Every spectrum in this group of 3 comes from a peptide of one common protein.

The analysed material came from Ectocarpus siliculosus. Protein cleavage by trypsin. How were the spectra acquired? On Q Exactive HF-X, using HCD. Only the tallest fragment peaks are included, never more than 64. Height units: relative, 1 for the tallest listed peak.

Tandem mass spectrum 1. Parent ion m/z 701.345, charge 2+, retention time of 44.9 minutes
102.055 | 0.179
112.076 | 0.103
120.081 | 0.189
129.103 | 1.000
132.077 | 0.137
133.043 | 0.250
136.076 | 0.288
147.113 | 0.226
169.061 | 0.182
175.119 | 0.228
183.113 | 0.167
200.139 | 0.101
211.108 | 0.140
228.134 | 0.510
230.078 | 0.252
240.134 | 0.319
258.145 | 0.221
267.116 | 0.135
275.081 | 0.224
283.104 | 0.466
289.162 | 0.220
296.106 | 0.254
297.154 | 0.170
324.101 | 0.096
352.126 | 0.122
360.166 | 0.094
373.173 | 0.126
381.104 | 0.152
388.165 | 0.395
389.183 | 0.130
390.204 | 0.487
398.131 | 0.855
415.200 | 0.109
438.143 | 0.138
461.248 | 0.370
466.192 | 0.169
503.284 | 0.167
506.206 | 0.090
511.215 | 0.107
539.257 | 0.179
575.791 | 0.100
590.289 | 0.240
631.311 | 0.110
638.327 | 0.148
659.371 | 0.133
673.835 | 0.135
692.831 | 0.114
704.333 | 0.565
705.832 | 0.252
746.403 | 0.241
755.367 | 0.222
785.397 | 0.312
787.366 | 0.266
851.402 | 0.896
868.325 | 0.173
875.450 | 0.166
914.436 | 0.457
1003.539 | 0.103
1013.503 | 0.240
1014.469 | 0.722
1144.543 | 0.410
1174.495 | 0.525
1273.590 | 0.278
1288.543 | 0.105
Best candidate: KEMVEFVSNYR (firm)
Identified fragments:
914.44  y7
1144.54  y9
240.13  b2-H2O
785.40  y6
136.08  immonium Y
1273.59  y10
1013.50  y8
175.12  y1
258.15  b2
120.08  immonium F
539.26  y4
102.06  immonium E
638.33  y5
389.18  b3
692.83  precursor-NH3²⁺
Likely co-fragmented peptide: EGNDLYMEM[Oxidation]KESGVINEK, 3+, precursor 701.32. Ions: y1 147.11, y4 503.28, y6 659.37, y7 746.40, y8 875.45, y9 1003.54

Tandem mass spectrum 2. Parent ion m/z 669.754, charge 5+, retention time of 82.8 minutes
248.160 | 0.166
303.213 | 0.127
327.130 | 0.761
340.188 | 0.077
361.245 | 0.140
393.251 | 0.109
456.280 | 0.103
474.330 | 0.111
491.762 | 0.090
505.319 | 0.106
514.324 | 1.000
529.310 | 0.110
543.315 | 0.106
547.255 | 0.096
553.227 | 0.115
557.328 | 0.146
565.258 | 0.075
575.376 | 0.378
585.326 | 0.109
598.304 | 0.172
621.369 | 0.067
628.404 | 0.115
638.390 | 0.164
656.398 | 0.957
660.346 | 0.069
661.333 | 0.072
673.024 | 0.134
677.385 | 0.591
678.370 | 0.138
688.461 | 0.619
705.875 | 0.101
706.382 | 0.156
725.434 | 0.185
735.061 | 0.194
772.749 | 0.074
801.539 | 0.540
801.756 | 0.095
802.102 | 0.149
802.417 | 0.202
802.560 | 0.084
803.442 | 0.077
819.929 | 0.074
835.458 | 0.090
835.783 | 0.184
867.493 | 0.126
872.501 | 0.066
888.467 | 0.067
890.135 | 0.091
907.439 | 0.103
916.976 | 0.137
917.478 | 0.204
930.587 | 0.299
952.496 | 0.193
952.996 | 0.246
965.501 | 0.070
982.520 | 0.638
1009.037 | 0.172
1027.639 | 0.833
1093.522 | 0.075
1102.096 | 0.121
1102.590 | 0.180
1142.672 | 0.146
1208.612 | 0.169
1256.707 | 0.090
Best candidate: LSYSNLYTSISVLAGHYASYGPKFPVPEKR (firm)
Identified fragments:
953.00  y17²⁺ M+1
917.48  y16²⁺ M+1
735.06  y20³⁺
952.50  y17²⁺
725.43  y6
1102.59  y20²⁺ M+1
1009.04  y18²⁺
916.98  y16²⁺
673.02  y18³⁺
303.21  y2
1102.10  y20²⁺
529.31  y4
547.26  b5-H2O
801.76  y22³⁺
835.46  y23³⁺
565.26  b5
772.75  y21³⁺
819.93  y14²⁺
965.50  y26³⁺
660.35  b6-H2O
888.47  y15²⁺
872.50  y7
Likely co-fragmented peptide: VKLDSIPNDPELLTILTK, 3+, precursor 670.39. Ions: y2 248.16, y3 361.25, b4 456.28, y4 474.33, b5 543.32, y5 575.38, b6 656.40, y6 688.46, b8 867.49, y8 930.59, b9 982.52, y9 1027.64, y10 1142.67, b11 1208.61, y11 1256.71

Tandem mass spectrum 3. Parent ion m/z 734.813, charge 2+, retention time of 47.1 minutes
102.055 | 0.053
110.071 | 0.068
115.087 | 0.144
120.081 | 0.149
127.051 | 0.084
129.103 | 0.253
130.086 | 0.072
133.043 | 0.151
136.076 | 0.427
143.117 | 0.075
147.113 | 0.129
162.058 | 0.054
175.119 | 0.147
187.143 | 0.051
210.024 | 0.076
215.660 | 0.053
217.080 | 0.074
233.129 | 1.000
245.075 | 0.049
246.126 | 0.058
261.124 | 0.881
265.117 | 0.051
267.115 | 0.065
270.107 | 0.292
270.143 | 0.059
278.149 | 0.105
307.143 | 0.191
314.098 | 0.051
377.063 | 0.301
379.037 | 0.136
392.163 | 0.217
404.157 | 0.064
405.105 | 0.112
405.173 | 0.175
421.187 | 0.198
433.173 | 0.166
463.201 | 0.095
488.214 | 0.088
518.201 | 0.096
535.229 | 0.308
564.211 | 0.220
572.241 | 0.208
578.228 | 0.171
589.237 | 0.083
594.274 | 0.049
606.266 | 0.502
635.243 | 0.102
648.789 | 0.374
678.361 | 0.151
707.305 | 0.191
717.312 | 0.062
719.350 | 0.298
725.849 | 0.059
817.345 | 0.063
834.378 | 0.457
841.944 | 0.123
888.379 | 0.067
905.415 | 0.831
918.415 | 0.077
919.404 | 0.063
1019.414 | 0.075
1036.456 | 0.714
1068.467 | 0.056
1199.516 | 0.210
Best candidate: GDPYMADIANNC[Carbamidomethyl]K (firm)
Identified fragments:
233.13  PY-CO internal
261.12  PY internal
905.42  y8
1036.46  y9
606.27  y5
834.38  y7
136.08  immonium Y
648.79  y11²⁺
535.23  y4
719.35  y6
270.11  b3
129.10  y1-H2O
564.21  b5
392.16  PYM internal
1199.52  y10
421.19  y3
307.14  y2
578.23  PYMAD internal
433.17  b4
133.04  immonium C(cam)
147.11  y1
635.24  b6
518.20  y4-NH3
463.20  PYMA internal
589.24  y5-NH3
130.09  y1-NH3
404.16  y3-NH3
817.35  y7-NH3

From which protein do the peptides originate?
Photosystem II 11 kDa protein (PSB, D8LJ72).

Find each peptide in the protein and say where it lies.
GDPYMADIANNCK (126-138), KEMVEFVSNYR (139-149), LSYSNLYTSISVLAGHYASYGPKFPVPEKR (158-187).

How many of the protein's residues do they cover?
The peptides cover 54 of the 206 residues, i.e. 26%.